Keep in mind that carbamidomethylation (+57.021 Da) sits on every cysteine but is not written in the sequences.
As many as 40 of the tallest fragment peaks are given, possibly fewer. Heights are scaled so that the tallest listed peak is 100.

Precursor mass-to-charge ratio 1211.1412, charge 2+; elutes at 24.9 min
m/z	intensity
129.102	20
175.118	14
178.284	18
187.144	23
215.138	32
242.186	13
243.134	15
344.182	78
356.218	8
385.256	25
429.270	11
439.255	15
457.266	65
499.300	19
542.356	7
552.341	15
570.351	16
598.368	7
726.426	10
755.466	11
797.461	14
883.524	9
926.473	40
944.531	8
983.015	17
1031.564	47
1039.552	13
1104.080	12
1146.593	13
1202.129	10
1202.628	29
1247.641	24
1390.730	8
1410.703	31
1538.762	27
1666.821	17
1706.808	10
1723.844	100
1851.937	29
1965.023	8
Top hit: TIELLKGQQYTDSFAQVNPLR (prob. 0.99)
Modified residues: none
Elemental formula: C108H173N29O34
Monoisotopic mass: 2420.2700 Da
Cleavages seen: 18 of 20
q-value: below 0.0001
Stretches of unproven order: T1-I2, P19-L20
Matched peaks: y1 at 175.118; a2 at 187.144; b2 at 215.138; internal-LK at 242.186; internal-IE at 243.134; b3 at 344.182; internal-IEL at 356.218; y3 at 385.256; a4 at 429.270; b4-H2O at 439.255; b4 at 457.266; y4 at 499.300; a5 at 542.356; b5-H2O at 552.341; b5 at 570.351; y5 at 598.368; y6 at 726.426; b7 at 755.466; y7 at 797.461; b8 at 883.524; y16²⁺ at 926.473; y8 at 944.531; y17²⁺ at 983.015; y9 at 1031.564; y18²⁺ at 1039.552; y19²⁺ at 1104.080; y10 at 1146.593; precursor-H2O²⁺ at 1202.129; precursor-NH3²⁺ at 1202.628; y11 at 1247.641; b12 at 1390.730; y12 at 1410.703; y13 at 1538.762; y14 at 1666.821; y15-NH3 at 1706.808; y15 at 1723.844; y16 at 1851.937; y17 at 1965.023

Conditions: Biological source: Mus musculus. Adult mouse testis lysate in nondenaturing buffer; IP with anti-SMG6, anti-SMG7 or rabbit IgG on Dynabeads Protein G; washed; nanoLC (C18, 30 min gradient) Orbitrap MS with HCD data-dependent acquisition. Recorded for this sample: material: chromatoid body from testis; genotype: control (Smg6 floxed, Ngn3-Cre negative); extract: DDX4 immunoprecipitation (chromatoid body isolation). Enzyme: trypsin. Tandem mass spectra were obtained on LTQ Orbitrap Elite by means of HCD fragmentation.